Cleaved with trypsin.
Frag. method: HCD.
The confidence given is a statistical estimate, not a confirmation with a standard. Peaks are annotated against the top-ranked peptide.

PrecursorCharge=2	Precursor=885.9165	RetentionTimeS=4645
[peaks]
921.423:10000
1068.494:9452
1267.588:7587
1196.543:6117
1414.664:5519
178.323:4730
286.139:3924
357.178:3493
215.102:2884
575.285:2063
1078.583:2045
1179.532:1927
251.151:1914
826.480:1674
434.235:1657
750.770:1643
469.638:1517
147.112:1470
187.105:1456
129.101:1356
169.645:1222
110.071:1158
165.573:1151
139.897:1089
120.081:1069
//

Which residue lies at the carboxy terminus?
R, that is, arginine.

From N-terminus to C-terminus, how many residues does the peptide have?
A total of 17 residues.

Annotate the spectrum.
434.235: y(4), 921.423: y(9), 1068.494: y(10), 1196.543: y(11), 1267.588: y(12), 1414.664: y(13), 215.102: b(2), 286.139: b(3), 357.178: b(4), 575.285: b(6), 1179.532: y(11)-NH3, 187.105: a(2), 120.081: immonium F

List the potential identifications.
DVAAFAQFGSDLDASTR
Reliability: 99%
Not ruled out: none found

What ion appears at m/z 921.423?
m/z 921.423 is due to y(9), that is, the last 9 residues (GSDLDASTR), charge 1+.